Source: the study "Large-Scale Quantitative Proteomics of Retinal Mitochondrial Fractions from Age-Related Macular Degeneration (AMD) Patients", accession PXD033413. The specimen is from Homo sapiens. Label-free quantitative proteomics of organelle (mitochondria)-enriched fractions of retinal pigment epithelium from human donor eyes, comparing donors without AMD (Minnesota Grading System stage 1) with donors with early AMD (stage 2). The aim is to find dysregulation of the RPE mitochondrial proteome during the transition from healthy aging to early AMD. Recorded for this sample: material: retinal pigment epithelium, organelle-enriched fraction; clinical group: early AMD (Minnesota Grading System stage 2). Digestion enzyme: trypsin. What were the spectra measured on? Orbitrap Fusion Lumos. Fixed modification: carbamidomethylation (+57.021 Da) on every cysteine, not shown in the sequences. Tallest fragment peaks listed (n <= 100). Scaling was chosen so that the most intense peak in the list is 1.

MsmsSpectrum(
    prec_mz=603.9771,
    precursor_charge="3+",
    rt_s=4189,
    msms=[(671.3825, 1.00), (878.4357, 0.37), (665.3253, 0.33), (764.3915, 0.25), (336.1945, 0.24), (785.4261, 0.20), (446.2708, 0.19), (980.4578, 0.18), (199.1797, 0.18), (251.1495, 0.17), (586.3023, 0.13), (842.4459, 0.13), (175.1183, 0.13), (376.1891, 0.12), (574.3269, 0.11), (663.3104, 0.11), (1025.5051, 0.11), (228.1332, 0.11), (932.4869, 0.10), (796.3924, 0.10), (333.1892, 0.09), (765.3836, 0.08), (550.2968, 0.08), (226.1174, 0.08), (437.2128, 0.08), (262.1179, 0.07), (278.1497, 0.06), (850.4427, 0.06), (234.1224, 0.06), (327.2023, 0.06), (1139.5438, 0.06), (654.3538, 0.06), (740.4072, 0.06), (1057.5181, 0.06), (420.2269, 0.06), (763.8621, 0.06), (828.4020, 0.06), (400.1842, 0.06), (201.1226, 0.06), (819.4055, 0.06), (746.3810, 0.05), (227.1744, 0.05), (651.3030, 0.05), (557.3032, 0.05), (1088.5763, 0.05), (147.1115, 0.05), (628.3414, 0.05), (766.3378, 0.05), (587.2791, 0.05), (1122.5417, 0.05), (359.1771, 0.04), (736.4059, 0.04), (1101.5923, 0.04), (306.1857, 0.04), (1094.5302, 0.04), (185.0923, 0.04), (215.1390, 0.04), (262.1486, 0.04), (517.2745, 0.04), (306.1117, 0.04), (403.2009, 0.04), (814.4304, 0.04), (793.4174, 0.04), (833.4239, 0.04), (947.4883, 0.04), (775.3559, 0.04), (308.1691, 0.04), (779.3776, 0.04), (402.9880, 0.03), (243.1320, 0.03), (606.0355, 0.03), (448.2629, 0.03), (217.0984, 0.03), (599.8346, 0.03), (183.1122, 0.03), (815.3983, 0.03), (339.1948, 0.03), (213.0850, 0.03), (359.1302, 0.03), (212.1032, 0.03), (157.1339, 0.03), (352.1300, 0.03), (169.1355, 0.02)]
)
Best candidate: LHGELDVNFNPQLASR (near certain)
Modified residues: none
Precursor error: -4.1 ppm
Share of listed intensity explained: 57%
Cleavages seen: 14 of 15
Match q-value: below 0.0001
Protein's organism: Homo sapiens
Neutral mass: 1808.909 Da
Order not fixed by the main ion series: L1-H2
Peaks accounted for:
| m/z | ion |
|---|---|
| 175.12 | y1 |
| 262.15 | y2 |
| 333.19 | y3 |
| 446.27 | y4 |
| 574.33 | y5 |
| 671.38 | y6 |
| 336.19 | y6^2 |
| 785.43 | y7 |
| 932.49 | y8 |
| 251.15 | b2 |
| 308.17 | b3 |
| 437.21 | b4 |
| 550.30 | b5 |
| 665.33 | b6 |
| 764.39 | b7 |
| 878.44 | b8 |
| 1025.51 | b9 |
| 1139.54 | b10 |
| 557.30 | y5-NH3 |
| 654.35 | y6-NH3 |
| 746.38 | b7-H2O |
| 850.44 | a8 |
| 212.10 | internal NP |
| 215.14 | internal EL-CO |
| 226.12 | internal PQ |
| 234.12 | internal NF-CO |
| 243.13 | internal EL |
| 262.12 | internal NF |